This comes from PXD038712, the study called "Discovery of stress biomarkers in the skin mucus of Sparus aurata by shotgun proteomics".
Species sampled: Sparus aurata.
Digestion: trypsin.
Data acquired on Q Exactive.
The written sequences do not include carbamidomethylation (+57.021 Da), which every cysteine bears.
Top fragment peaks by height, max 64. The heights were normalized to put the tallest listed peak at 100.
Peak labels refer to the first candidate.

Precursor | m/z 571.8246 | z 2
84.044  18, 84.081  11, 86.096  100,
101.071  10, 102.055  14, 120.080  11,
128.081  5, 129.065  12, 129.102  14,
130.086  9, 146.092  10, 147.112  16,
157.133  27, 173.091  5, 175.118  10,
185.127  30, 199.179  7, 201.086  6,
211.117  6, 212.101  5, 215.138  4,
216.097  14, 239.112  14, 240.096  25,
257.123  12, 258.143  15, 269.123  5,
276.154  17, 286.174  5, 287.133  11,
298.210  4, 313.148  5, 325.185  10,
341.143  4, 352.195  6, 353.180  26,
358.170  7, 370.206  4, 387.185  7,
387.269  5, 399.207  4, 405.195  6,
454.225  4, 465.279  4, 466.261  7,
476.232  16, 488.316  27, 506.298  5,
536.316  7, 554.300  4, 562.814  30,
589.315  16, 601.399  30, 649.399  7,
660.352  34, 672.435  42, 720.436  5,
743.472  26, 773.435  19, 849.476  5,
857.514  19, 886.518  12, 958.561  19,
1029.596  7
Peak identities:
- y1, 147.11
- y2, 276.15
- y3, 405.20
- y4, 476.23
- y5, 589.32
- y6, 660.35
- y7, 773.44
- y8, 886.52
- b2, 257.12
- b3, 370.21
- y1-H2O, 129.10
- y1-NH3, 130.09
- y2-H2O, 258.14
- y3-H2O, 387.19
- b2-H2O, 239.11
- b2-NH3, 240.10
- b3-H2O, 352.20
- b3-NH3, 353.18
- b4-H2O, 465.28
- b4-NH3, 466.26
- b5-H2O, 536.32
- b6-H2O, 649.40
- b7-H2O, 720.44
- b8-H2O, 849.48
- a1, 101.07
- parent-H2O++, 562.81
- int AE-CO, 173.09
- int AE, 201.09
- int LLA, 298.21
- imm. E-H2O, 84.04
- imm. K-NH3, 84.08
- imm. L/I, 86.10
- imm. E, 102.06
Leading candidate: QQLLALAEEK [confident, 99%]
Error: +0.3 ppm | Cleavages seen: 8 of 9 | Taxon: Sparus aurata | Order not shown by the fragments: none
Likely also present: LATNAAITVLR, 2+, precursor 571.85. Ions: y1 175.12, b2 185.13, b3 286.17, y3 387.27, y4 488.32, y5 601.40, y6 672.44, y7 743.47, y8 857.51, y9 958.56, y10 1029.60